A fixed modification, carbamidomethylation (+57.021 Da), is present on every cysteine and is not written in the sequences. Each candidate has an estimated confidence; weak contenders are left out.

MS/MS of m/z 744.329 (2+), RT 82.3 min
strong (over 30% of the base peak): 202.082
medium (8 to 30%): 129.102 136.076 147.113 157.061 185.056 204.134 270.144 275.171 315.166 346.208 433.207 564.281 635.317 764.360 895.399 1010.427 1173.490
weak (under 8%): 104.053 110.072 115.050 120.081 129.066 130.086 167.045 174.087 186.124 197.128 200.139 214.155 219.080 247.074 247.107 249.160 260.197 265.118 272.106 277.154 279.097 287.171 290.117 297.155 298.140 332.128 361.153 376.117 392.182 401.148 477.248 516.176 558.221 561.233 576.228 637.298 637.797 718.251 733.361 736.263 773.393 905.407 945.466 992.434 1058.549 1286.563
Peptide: SNLYDMEASMAAGK
Est. probability: 0.99
PTMs: none; Monoisotopic mass: 1486.6432 Da; Share of listed intensity explained: 81%; Bond coverage: 12 of 13; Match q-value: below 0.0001; From protein: Vitellogenin domain-containing protein (apobb.1, A0A8C4GX89); Location: 1317-1330; Protein's organism: Dicentrarchus labrax; Order not shown by the fragments: S1-N2
Peak assignments:
Imm-M: 104.053
int AG: 129.066
y1-H2O: 129.102
y1-NH3: 130.086
Imm-Y: 136.076
y1: 147.113
a2: 174.087
b2-NH3: 185.056
y2-H2O: 186.124
b2: 202.082
y2: 204.134
int SM: 219.080
int DM: 247.074
int LY-CO: 249.160
int ASM-H2O: 272.106
y3: 275.171
int LY: 277.154
int YD: 279.097
a3: 287.171
int ASM: 290.117
b3-H2O: 297.155
b3-NH3: 298.140
b3: 315.166
int MEA: 332.128
y4: 346.208
int ASMA: 361.153
int DME: 376.117
int LYD: 392.182
y5: 477.248
y6: 564.281
b5-NH3: 576.228
y7: 635.317
y8: 764.360
y9: 895.399
y10: 1010.427
y11: 1173.490
y12: 1286.563

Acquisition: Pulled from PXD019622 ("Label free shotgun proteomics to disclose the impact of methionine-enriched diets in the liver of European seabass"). The sample analysed here came from Dicentrarchus labrax. Protein cleavage by trypsin. Recorded on Q Exactive.